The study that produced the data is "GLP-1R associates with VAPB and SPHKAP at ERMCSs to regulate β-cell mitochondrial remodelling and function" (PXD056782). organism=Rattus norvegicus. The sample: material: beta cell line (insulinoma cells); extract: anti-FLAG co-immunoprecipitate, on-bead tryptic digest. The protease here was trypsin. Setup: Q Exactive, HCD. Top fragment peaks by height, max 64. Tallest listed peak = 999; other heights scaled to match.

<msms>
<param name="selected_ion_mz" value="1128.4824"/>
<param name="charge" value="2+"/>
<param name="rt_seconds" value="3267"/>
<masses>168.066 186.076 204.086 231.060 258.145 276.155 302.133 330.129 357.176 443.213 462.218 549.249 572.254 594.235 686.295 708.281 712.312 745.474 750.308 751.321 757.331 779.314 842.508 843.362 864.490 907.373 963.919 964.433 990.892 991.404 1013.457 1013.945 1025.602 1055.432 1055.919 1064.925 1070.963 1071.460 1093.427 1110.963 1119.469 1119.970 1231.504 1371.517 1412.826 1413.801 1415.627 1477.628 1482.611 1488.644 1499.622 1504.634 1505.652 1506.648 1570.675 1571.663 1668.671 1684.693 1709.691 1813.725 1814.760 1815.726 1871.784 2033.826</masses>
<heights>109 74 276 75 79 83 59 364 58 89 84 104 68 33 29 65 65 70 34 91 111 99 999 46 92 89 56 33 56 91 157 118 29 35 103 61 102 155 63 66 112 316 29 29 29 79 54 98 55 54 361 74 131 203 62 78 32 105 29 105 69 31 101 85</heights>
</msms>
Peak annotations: 231.060 b(2), 258.145 y(2)-H2O, 276.155 y(2), 302.133 a(3), 330.129 b(3), 357.176 int IEN, 443.213 b(4), 462.218 y(4), 549.249 y(5), 572.254 b(5), 686.295 b(6), 712.312 y(6), 750.308 y(13)²⁺, 757.331 b(7), 907.373 y(16)²⁺, 963.919 y(17)²⁺, 990.892 b(18)²⁺, 1013.457 y(18)²⁺, 1055.432 b(19)²⁺, 1070.963 y(19)²⁺, 1071.460 y(19)²⁺ iso1, 1093.427 y(9), 1119.469 p-H2O²⁺, 1119.970 p-NH3²⁺, 1482.611 y(13)-NH3, 1499.622 y(13), 1570.675 y(14), 1684.693 y(15), 1813.725 y(16)
What it could be:
* DDVIENAPTAHTEEYSGEEK plus a sodium ion in place of a proton (+21.982 Da), site not determined (0.90)